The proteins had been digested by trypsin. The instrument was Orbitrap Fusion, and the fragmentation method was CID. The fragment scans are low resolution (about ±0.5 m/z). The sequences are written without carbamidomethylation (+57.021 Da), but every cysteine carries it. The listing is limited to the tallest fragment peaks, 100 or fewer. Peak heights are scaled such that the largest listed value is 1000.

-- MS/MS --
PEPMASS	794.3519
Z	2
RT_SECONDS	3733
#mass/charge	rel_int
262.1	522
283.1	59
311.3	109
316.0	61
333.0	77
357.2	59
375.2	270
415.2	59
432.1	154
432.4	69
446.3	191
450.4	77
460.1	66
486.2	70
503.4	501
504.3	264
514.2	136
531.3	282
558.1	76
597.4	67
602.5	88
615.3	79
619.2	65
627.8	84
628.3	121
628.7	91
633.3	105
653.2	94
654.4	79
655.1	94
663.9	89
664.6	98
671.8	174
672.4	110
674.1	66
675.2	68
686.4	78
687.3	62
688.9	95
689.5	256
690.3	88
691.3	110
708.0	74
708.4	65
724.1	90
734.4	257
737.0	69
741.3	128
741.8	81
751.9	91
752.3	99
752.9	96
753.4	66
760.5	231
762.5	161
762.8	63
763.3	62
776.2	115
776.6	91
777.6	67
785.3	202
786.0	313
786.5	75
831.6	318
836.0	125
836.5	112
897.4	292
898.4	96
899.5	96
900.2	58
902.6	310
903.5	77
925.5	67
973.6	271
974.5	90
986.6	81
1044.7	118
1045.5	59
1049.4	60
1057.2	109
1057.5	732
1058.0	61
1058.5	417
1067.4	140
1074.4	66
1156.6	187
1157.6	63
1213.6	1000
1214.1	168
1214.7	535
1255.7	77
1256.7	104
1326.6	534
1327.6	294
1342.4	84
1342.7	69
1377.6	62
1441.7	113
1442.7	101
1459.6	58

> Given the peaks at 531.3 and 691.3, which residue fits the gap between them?
Gap of 160.0 observed, consistent with residue mass 160.0 for cysteine (C) with carbamidomethylation.

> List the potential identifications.
NM(+15.99)IGVCYTEEEVK
Confidence: almost certain
Alternatives: -

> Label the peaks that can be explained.
y4 = 504.3 | y5 = 633.3 | y6 = 734.4 | y7 = 897.4 | y8 = 1057.5 | y9 = 1156.6 | y10 = 1213.6 | y11 = 1326.6 | y11²⁺ = 663.9 | b2 = 262.1 | b4 = 432.1 | b5 = 531.3 | b6 = 691.3 | b12 = 1441.7 | y4-H2O = 486.2 | y5-H2O = 615.3 | b3-H2O = 357.2 | b4-NH3 = 415.2 | b5-NH3 = 514.2 | b9-NH3 = 1067.4 | b3 or y3 = 375.2 | precursor-H2O²⁺ = 785.3 | y7 M+1 = 898.4 | y9 M+1 = 1157.6 | y11 M+1 = 1327.6 | b12 M+1 = 1442.7